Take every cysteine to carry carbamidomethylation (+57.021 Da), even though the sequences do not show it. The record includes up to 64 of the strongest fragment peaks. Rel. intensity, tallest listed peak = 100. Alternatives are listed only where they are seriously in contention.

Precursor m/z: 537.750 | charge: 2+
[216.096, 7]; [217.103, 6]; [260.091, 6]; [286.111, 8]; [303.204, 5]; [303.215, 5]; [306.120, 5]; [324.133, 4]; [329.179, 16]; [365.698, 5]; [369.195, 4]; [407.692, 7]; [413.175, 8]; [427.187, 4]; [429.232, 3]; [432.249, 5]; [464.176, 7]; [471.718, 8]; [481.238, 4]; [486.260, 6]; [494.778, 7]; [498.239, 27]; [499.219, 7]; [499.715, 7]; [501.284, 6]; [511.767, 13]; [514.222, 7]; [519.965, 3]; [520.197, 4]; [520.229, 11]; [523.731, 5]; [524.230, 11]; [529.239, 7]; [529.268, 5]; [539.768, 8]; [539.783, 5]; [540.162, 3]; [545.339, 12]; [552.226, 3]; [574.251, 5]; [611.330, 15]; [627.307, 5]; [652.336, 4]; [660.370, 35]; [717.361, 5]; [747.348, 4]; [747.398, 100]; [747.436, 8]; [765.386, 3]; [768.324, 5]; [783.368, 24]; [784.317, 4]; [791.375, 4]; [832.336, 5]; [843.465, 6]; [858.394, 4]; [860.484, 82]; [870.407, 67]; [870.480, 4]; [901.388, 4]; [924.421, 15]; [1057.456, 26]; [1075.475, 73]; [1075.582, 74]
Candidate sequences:
1) GFSGDIEGHR (99%)
Chemical formula: C45H67N15O16
Matched intensity: 18%
Backbone bonds with an ion: 5 of 9
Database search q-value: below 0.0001
Neutral mass: 1073.485 Da
Ions assigned: 369.195 = y3, 498.239 = y4, 611.330 = y5, 783.368 = y7, 870.407 = y8, 464.176 = b5, 427.187 = y8-NH3(2+), 529.239 = parent-NH3(2+)
Looks chimeric with: SQLSDIEKR/2 at m/z 538.29, with 216.096 = b2, 303.215 = y2, 329.179 = b3, 545.339 = y4, 747.398 = y6, 860.484 = y7

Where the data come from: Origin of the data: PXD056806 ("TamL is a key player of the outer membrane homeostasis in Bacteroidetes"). The sample analysed here came from Flavobacterium johnsoniae. Digested with trypsin. What were the spectra measured on? timsTOF Pro.